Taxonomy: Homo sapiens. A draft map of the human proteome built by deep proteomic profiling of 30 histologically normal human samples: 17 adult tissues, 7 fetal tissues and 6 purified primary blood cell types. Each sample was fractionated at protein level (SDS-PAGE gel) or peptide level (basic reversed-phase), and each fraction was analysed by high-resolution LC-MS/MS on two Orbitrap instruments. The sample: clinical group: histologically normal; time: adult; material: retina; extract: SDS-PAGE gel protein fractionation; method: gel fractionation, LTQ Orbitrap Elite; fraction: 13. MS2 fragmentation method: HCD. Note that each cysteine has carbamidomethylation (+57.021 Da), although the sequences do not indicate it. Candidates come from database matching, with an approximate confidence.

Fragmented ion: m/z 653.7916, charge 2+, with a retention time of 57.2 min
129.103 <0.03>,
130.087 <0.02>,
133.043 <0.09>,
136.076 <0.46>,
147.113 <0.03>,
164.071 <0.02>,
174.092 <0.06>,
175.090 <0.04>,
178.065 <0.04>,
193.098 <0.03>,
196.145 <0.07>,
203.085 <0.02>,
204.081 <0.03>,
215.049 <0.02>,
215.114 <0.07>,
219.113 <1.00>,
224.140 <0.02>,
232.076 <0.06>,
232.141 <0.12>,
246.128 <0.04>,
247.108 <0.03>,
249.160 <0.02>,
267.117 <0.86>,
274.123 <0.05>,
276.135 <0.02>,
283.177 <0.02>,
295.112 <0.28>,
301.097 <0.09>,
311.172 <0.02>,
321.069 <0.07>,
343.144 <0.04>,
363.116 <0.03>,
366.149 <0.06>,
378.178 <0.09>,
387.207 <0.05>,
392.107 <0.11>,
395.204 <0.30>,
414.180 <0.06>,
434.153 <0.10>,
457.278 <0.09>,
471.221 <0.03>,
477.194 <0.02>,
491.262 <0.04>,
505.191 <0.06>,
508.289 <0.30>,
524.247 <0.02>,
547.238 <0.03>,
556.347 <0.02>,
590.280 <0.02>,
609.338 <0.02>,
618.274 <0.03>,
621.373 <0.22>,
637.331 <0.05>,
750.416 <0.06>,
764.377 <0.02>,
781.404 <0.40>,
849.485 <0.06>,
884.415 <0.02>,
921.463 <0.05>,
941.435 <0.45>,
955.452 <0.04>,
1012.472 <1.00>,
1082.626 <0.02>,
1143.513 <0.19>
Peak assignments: 232.141 y2; 395.204 y3; 508.289 y4; 621.373 y5; 781.404 y6; 941.435 y7; 471.221 y7(2+); 1012.472 y8; 1143.513 y9; 295.112 b2; 366.149 b3; 215.114 y2-NH3; 378.178 y3-NH3; 491.262 y4-NH3; 764.377 y6-NH3; 267.117 a2; 175.090 internal MA-CO; 203.085 internal MA; 204.081 internal AC-CO; 232.076 internal AC; 246.128 internal CL-CO; 274.123 internal CL; 321.069 internal CC; 363.116 internal MAC; 387.207 internal CLL; 392.107 internal ACC; 434.153 internal CCL; 505.191 internal ACCL; 547.238 internal CCLL; 133.043 C(cam) immonium; 136.076 Y immonium
Top hit: YMACCLLYRG 99%
Modifications: only the fixed ones | Calculated monoisotopic mass: 1305.5668 Da | Error: +1.4 ppm | Share of listed intensity explained: 72% | Precursor neutral mass: 1305.569 Da | Order not fixed by the main ion series: R9-G10